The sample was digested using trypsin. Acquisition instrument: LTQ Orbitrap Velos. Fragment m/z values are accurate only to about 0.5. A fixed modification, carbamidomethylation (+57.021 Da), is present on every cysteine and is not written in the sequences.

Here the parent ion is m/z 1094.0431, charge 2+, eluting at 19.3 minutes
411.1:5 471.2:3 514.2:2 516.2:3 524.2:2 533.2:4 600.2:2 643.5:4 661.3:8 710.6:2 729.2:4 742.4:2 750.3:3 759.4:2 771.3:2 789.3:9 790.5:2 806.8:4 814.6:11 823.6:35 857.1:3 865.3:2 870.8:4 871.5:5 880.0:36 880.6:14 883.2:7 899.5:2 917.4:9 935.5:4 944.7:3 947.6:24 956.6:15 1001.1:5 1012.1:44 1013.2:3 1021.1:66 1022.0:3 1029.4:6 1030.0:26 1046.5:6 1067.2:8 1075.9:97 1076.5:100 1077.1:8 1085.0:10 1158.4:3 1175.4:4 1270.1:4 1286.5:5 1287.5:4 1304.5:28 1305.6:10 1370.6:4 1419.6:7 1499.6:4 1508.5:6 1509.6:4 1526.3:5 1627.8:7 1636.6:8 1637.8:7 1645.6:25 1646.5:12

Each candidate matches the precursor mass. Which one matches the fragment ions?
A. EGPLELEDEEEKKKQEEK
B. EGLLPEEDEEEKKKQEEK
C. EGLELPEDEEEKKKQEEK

Option C. Matched b and y fragment ions: 17 for A, 18 for B and 21 for C.

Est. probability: 99%
Peak annotations: {"b(4)-H2O": 411.1, "a(5)": 514.2, "b(5)-H2O": 524.2, "y(4)": 533.2, "y(5)": 661.3, "b(7)-H2O": 750.3, "y(6)-H2O": 771.3, "y(6)": 789.3, "y(13)++": 823.6, "b(8)-H2O": 865.3, "y(14)++": 880.0, "b(8)": 883.2, "y(7)-H2O": 899.5, "y(7)": 917.4, "b(16)++": 956.6, "y(16)++": 1001.1, "b(9) or b(17)-H2O++": 1012.1, "b(17)++": 1021.1, "y(8)": 1046.5, "precursor-H2O++": 1085.0, "y(9)-NH3": 1158.4, "y(9)": 1175.4, "y(10)-H2O": 1286.5, "y(10)": 1304.5, "y(10) isotope": 1305.6, "a(12)": 1370.6, "y(11)": 1419.6, "b(13)-H2O": 1508.5, "y(13)-H2O": 1627.8, "b(14)-H2O": 1636.6, "y(13)": 1645.6, "y(13) isotope": 1646.5}